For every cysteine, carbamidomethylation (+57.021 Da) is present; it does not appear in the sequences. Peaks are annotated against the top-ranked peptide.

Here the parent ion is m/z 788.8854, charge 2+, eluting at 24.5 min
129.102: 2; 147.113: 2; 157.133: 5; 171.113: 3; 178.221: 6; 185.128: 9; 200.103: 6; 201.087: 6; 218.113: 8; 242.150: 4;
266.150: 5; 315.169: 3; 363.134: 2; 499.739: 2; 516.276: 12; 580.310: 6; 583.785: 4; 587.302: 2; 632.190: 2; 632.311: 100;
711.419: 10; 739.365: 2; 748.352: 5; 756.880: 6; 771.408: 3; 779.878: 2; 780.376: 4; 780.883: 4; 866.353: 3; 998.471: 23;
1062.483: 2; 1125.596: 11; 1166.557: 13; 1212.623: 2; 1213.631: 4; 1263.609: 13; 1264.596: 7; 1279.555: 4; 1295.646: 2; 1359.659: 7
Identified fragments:
- 157.133: a2
- 185.128: b2
- 200.103: y2-H2O
- 201.087: y2-NH3
- 218.113: y2
- 363.134: int SM(ox)Q
- 711.419: b6
- 756.880: precursor-CH4SO^2+
- 779.878: precursor-H2O^2+
- 780.376: precursor-NH3^2+
- 780.883: precursor-NH3^2+ 13C
- 866.353: y8
- 1125.596: b10
- 1212.623: b11
- 1279.555: y11
- 1295.646: b12-CH4SO
- 1359.659: b12
ID: ALLQERPSTESM(ox)QA
Probability correct: 90%
Chemical formula: C64H109N19O25S | Precursor mass error: -0.0 ppm | Explained intensity: 29% | Measured neutral mass: 1575.756 Da

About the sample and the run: Conditions of this sample: run type: standard; material: synthetic tryptic peptide pool. Measured on Orbitrap Fusion ETD (HCD). Origin: chemical peptide synthesis.